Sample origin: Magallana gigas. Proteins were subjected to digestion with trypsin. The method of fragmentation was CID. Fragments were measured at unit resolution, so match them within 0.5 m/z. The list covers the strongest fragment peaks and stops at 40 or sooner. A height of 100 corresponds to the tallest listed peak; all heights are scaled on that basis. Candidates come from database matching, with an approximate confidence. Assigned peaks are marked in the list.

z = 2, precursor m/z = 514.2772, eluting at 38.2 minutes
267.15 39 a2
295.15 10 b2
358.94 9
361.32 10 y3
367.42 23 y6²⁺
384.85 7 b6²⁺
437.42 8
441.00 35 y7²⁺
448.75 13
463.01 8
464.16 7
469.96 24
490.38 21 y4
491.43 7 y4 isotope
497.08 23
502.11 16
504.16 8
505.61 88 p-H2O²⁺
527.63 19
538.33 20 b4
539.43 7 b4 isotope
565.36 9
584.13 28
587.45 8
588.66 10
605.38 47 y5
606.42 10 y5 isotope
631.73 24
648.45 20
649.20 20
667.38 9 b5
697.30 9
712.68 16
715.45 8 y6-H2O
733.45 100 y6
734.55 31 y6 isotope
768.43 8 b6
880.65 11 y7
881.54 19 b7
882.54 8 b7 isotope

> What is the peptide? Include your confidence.
FFKDETIK
Reliability: high, 99%

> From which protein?
ATP synthase subunit delta, mitochondrial (CGI_10004572, K1PQJ9), residues 49 to 56.